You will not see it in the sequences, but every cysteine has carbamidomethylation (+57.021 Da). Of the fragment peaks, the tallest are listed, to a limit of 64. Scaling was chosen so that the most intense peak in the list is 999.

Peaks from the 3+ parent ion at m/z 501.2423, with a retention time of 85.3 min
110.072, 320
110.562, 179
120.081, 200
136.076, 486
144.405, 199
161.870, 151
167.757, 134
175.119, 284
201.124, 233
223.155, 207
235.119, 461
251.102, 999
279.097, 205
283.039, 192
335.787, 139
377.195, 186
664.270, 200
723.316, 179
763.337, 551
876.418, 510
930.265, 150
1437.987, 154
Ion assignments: 110.072: H immonium; 136.076: Y immonium; 175.119: y1; 235.119: int. PH; 251.102: a2; 279.097: b2; 377.195: y3; 664.270: y6; 763.337: y7; 876.418: y8
Best candidate: DYLPHIVGDDAMR (high)
Monoisotopic mass: 1500.7031 Da; Bond coverage: 6 of 12; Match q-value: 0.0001; Residues the ladder does not order: D1-Y2, L3-H5, G8-D10, A11-M12

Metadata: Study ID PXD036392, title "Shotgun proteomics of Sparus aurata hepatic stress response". The sample material stems from Sparus aurata. Label-free shotgun proteomics of gilthead seabream liver to characterise the hepatic stress response. Three separate trials (overcrowding, repeated net handling with air exposure, and hypoxia) each compared a control group with a challenged group in triplicate tanks, with two fish sampled per tank. Recorded for this sample: material: liver; trial: overcrowding; time: 54 days. Protein cleavage by trypsin. The instrument used was Q Exactive.